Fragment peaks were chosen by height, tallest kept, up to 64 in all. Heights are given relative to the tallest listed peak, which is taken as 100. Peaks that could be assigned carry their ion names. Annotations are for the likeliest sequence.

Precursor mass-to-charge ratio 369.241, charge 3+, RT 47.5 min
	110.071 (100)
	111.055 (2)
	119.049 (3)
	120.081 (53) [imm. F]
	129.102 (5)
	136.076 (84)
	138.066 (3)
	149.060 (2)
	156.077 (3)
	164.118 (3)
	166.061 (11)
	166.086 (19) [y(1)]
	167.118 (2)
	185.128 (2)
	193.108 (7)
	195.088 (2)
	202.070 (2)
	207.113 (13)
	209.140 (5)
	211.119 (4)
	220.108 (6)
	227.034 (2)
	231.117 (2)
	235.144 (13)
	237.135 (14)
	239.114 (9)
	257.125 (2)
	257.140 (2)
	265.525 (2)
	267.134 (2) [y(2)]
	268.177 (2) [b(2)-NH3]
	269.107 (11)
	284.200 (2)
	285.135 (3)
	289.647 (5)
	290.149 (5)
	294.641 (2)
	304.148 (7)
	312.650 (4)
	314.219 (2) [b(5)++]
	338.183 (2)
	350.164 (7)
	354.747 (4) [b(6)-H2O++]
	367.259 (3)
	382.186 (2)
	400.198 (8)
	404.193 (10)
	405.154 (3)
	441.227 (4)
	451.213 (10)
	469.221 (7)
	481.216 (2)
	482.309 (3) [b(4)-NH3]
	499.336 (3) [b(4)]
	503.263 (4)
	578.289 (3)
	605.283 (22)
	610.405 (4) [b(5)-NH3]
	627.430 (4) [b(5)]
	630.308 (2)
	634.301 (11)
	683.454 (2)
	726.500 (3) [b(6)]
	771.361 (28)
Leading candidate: KRTLKVLTF
Estimated confidence: 0.99
Modified residues: none | Chemical formula: C52H92N14O12 | Theoretical neutral mass: 1104.7019 Da | Intensity explained: 17% | Backbone bonds with an ion: 5 of 8 | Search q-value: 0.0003 | Protein: CMP-N-acetylneuraminate-beta-galactosamide-alpha-2,3-sialyltransferase 1 (ST3GAL1, Q11201) | Taxon: Homo sapiens | Precursor neutral mass: 1104.701 Da

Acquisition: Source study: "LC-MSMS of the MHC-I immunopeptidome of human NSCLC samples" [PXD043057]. The sample is from Homo sapiens. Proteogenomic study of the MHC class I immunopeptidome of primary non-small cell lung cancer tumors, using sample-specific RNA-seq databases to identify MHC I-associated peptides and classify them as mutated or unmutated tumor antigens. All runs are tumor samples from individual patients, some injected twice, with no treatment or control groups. The peptides were measured without protease digestion. Instrument: orbitrap.